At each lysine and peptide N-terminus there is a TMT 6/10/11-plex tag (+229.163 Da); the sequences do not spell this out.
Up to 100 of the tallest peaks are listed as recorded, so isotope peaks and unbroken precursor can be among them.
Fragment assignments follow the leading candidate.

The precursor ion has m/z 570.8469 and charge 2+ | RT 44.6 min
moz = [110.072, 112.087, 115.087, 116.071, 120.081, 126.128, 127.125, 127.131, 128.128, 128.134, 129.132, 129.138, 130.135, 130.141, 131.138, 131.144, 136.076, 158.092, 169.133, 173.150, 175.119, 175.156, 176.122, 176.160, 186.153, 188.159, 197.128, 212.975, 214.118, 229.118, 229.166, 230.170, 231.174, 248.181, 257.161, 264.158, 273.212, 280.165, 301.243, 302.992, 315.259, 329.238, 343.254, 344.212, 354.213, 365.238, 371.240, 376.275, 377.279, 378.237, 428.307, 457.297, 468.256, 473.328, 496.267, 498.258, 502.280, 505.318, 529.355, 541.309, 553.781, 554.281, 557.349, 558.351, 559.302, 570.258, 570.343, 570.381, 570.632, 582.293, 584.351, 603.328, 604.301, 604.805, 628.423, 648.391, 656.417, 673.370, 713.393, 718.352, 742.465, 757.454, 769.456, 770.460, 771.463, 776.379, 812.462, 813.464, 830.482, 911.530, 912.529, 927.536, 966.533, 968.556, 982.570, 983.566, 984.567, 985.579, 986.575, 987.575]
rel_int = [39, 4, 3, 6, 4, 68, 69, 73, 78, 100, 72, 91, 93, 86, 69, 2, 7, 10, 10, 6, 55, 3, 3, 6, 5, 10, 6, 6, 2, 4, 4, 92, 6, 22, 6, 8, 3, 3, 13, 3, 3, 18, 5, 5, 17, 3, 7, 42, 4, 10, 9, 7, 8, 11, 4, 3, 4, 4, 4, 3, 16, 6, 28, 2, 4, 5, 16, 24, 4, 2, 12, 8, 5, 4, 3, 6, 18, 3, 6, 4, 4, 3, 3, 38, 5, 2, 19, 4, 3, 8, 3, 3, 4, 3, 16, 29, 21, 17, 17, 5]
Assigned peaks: tag reporter (128.134), tag reporter (130.135), tag ion (230.170), tag reporter (129.138), tag reporter (130.141), tag reporter (128.128), tag reporter (127.131), tag reporter (129.132), tag reporter (131.138), tag reporter (127.125), tag reporter (126.128), y1 (175.119), b5 (770.460), b3 (557.349), y7 (812.462), b4 (656.417), b1 (329.238), y3-NH3 (354.213), a1 (301.243), y5 (584.351), y1-NH3 (158.092), b2 (428.307), y4-NH3 (468.256), y3 (371.240), y6 (713.393), y2-NH3 (257.161), tag ion isotope (231.174), b5 isotope (771.463), immonium R-NH3 (112.087), y7 isotope (813.464), a3 (529.355), a5 (742.465), y1 isotope (176.122), a4 (628.423), tag reporter (131.144), b3 isotope (558.351)
Candidate: VVEVNPVR
Confidence: 99%
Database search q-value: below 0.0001
Source protein: Prostaglandin E synthase 2 (A0A9L0RCU6)
Taxon: Equus caballus
Precursor neutral mass: 1139.679 Da
Residues the ladder does not order: P6-V7

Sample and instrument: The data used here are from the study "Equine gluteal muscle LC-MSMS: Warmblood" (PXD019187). Organism(s): Equus caballus. Proteins were digested with trypsin. Measured on Q Exactive HF.